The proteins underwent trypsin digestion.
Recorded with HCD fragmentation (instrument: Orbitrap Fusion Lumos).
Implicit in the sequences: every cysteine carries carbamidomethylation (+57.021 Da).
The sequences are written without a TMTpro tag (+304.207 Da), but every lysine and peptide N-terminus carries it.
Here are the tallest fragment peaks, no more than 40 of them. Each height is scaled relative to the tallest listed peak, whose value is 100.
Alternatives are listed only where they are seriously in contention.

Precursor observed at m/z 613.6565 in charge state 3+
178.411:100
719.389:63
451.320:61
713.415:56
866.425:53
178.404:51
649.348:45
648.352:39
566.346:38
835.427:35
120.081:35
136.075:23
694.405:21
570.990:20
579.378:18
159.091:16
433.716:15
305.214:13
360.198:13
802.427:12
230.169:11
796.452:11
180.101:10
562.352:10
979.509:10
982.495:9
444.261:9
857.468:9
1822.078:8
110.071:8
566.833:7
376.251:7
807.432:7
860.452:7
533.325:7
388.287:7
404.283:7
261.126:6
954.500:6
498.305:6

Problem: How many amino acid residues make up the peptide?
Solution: 10 residues.

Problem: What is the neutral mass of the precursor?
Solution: Take the m/z, subtract 1.00728, multiply what remains by 3, and you get 1837.948 Da.

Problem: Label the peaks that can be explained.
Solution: y1 +K (451.320), y2 +D (566.346), y3 +F (713.415), y4 +M[+15.9949] (860.452), b1 +V (404.283), b2 +E (533.325), b3 +D (648.352), b4 +A (719.389), b5 +M[+15.9949] (866.425), b6 +L (979.509), y4-CH4SO (796.452), b5-CH4SO (802.427), M[+15.9949]L internal (261.126), immonium F (120.081), whole tag (305.214)

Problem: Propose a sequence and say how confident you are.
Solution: VEDAM[+15.9949]LM[+15.9949]FDK (confidence 99%)

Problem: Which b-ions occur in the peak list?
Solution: b1, b2, b3, b4, b5 and b6.

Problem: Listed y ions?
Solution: y1, y2, y3 and y4.

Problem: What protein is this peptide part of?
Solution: RNA-binding protein Musashi homolog 2 (MSI2, Q96DH6), residues 136 to 145.